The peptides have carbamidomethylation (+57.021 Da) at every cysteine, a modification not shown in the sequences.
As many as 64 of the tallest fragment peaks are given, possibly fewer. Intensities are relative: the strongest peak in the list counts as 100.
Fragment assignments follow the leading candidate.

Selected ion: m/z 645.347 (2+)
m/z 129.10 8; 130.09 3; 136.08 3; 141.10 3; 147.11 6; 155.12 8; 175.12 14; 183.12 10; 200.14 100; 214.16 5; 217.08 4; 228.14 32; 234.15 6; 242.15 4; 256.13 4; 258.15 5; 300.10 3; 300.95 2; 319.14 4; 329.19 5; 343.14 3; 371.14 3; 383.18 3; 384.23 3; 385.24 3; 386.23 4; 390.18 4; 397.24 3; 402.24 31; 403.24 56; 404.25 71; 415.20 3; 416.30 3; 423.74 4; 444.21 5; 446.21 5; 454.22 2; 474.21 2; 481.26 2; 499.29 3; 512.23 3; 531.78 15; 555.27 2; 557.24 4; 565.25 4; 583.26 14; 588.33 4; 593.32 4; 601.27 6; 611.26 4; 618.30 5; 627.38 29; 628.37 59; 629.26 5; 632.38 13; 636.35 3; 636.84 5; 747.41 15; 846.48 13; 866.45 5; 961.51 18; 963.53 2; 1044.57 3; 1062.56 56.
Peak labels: 175.12 y1, 416.30 y3, 632.38 y5, 747.41 y6, 846.48 y7, 423.74 y7^2+, 961.51 y8, 1062.56 y9, 531.78 y9^2+, 228.14 b2, 329.19 b3, 444.21 b4, 200.14 a2, 636.84 p-NH3^2+, 217.08 int(TD)
Proposed peptide: NITDVDSEIKR (confidence 0.99)
Modified residues: none; Molecular formula: C53H92N16O21; Observed mass: 1288.679 Da; Order not fixed by the main ion series: N1-I2, S7-E8, I9-K10

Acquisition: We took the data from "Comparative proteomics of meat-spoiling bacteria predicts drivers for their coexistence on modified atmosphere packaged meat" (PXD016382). Sample details: material: bacterial cells; medium: meat simulation medium; time: exponential growth phase. Digestion of the proteins employed trypsin. Fragmentation by HCD; spectra measured on Q Exactive HF-X.